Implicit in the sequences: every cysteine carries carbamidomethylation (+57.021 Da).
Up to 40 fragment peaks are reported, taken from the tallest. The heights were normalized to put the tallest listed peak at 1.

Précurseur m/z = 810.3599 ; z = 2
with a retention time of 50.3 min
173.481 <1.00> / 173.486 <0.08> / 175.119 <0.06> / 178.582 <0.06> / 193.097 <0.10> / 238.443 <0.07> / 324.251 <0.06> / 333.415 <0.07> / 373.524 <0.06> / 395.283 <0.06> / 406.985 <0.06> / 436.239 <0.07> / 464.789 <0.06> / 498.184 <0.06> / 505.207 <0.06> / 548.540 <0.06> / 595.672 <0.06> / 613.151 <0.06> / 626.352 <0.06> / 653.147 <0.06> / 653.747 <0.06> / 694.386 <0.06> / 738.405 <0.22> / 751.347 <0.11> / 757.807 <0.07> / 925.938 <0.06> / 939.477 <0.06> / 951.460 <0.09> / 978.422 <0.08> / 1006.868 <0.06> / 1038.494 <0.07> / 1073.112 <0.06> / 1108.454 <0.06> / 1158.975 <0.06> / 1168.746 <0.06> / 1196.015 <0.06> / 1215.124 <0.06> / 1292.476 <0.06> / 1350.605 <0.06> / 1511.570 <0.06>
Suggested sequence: GYVDM(ox)STVDEATSTK [0.90]
Calculated monoisotopic mass: 1618.7032 Da | Mass error: +1.2 ppm | Protein match: Uncharacterized protein (CHLRE_11g467617v5, A0A2K3D7G8) | Taxon: Chlamydomonas reinhardtii | Observed mass: 1618.705 Da | Order not shown by the fragments: G1-M5, T7-V8, D9-A11, T12-K15
Assignments: 751.35 = y7, 193.10 = a2, 951.46 = y9, 1038.49 = y10, 436.24 = y4

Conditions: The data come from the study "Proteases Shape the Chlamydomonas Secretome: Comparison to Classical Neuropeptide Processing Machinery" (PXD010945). Source organism: Chlamydomonas reinhardtii. Sample conditions: material: soluble secretome of mating gametes; extract: SDS-PAGE gel slice, tryptic digest. Digest: trypsin. Fragmentation by HCD; spectra measured on Orbitrap Fusion.